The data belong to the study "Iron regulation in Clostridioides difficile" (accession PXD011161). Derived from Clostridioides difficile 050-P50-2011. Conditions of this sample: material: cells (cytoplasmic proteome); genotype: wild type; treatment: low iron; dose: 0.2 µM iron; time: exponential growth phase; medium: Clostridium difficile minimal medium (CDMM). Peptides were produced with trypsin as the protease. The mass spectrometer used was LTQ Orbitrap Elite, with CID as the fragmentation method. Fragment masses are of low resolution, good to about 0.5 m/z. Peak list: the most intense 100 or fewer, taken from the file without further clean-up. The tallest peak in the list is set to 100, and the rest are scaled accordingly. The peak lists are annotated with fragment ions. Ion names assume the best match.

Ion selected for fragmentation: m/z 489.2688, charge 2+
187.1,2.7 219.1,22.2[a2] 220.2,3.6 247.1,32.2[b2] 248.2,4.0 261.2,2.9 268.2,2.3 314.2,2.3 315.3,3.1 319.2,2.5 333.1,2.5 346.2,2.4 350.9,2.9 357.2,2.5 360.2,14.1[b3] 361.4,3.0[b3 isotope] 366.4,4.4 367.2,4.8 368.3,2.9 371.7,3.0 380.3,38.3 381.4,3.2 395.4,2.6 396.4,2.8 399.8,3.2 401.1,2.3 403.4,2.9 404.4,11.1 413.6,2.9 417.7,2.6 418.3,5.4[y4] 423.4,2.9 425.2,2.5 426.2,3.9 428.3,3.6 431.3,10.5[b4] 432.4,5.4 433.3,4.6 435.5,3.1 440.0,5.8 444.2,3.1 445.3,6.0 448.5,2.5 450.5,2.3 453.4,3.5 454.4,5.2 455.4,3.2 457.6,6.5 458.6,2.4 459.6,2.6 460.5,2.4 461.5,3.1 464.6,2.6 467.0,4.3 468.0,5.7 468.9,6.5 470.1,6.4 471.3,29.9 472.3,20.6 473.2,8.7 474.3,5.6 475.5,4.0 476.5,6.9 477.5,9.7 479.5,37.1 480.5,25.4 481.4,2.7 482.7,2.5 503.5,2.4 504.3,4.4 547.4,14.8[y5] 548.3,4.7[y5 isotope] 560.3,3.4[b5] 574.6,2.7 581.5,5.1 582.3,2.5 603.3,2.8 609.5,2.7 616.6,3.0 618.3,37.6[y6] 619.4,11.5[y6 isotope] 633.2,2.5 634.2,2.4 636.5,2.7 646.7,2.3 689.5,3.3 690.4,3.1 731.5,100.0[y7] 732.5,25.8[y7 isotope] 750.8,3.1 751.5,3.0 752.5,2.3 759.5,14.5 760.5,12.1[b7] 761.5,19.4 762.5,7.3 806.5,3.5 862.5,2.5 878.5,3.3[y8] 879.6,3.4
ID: VFIAEAEAK (confidence 99%)
Elemental formula: C45H72N10O14
Error: +0.1 ppm
Explained intensity: 39%
Bonds covered: 6 of 8
Protein: DNA-directed RNA polymerase subunit beta' (rpoC, Q18CF3)
Species: Clostridioides difficile
Residues the ladder does not order: A6-E7, A8-K9